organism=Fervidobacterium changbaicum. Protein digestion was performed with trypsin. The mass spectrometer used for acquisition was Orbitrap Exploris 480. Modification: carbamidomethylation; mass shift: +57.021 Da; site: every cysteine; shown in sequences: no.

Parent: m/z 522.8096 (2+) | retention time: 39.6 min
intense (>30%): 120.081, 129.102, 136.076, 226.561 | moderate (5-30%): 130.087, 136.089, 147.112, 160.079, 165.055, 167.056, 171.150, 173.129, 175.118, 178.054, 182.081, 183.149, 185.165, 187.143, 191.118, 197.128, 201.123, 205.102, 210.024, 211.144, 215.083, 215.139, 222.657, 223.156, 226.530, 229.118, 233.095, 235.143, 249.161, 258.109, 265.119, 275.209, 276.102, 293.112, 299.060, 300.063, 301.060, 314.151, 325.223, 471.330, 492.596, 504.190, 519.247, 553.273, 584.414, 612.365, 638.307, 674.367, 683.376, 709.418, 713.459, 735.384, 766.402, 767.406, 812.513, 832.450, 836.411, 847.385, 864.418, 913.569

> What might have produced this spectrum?
MTVELPVKK [high, 99%]

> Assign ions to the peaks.
- 129.102: y_1-H2O
- 812.513: y_7
- 713.459: y_6
- 205.102: a_2
- 471.330: y_4
- 913.569: y_8
- 233.095: b_2
- 215.083: b_2-H2O
- 147.112: y_1
- 584.414: y_5
- 275.209: y_2
- 325.223: PVK internal
- 130.087: y_1-NH3
- 314.151: b_3-H2O

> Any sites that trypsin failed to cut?
Missed after K8; count 1.